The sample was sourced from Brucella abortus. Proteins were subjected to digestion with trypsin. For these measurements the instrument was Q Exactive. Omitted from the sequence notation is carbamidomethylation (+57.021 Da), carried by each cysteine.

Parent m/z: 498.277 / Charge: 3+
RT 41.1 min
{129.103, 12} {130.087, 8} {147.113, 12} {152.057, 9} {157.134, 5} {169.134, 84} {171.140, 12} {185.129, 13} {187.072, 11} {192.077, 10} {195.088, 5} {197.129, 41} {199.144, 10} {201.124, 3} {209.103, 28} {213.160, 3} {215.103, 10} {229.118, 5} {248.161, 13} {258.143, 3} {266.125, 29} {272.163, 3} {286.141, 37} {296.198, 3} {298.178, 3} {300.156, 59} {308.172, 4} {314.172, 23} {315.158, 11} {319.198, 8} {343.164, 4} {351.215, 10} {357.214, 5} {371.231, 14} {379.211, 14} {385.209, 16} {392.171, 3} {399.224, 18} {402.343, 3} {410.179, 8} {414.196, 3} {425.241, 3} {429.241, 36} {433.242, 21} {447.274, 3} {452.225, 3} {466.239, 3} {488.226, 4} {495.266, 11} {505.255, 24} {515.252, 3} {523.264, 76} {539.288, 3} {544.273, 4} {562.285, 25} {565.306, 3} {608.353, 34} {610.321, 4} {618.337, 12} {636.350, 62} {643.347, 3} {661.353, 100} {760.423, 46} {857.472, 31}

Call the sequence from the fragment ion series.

For the precursor at m/z 498.277 in charge state 3+, the neutral mass is 1491.809 Da.

Take water plus a proton (19.018) as the start and read the y series from the C-terminus:
y1 147.113: +128.095 = K
y2 248.161: +101.048 = T
y3 319.198: +71.037 = A
y4 433.242: +114.044 = N
y5 562.285: +129.043 = E
y6 661.353: +99.068 = V
y7 760.423: +99.070 = V
y8 857.472: +97.049 = P
The whole peptide (MH+) lies 635.34 above the last y ion, matching a gap (residues unknown)

The b series is read from the N-terminus and starts from a proton (1.007):
b2 209.103: +208.096 = a gap (could be A + H, in either order)
b3 266.125: +57.022 = G
b4 379.211: +113.086 = L/I
b5 466.239: +87.028 = S
b6 523.264: +57.025 = G
b7 636.350: +113.086 = L/I

These steps get as far as [208.096 Da]GLSGLPVVENATK, leaving the gaps open. Leu and Ile weigh the same, so both are written L.

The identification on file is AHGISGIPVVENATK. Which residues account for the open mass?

- AH: calculated 208.096, observed 208.096
Peptide mass: 1491.805 Da (calculated).

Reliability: 99%
Fragment annotation: 129.103 = y1-H2O, 130.087 = y1-NH3, 147.113 = y1, 169.134 = int PV-CO, 195.088 = int HG, 197.129 = int PV, 199.144 = int VV, 201.124 = int IS, 209.103 = b2, 229.118 = int VE, 248.161 = y2, 258.143 = int GIS, 266.125 = b3, 296.198 = int PVV, 308.172 = int HGI, 319.198 = y3, 343.164 = int VEN, 351.215 = a4, 371.231 = int ISGI, 379.211 = b4, 414.196 = int VENA, 425.241 = int PVVE, 429.241 = y8²⁺, 433.242 = y4, 466.239 = b5, 495.266 = a6, 505.255 = b6-H2O, 523.264 = b6, 539.288 = int PVVEN, 544.273 = y5-H2O, 562.285 = y5, 608.353 = a7, 610.321 = int PVVENA, 618.337 = b7-H2O, 636.350 = b7, 643.347 = y6-H2O, 661.353 = y6, 760.423 = y7, 857.472 = y8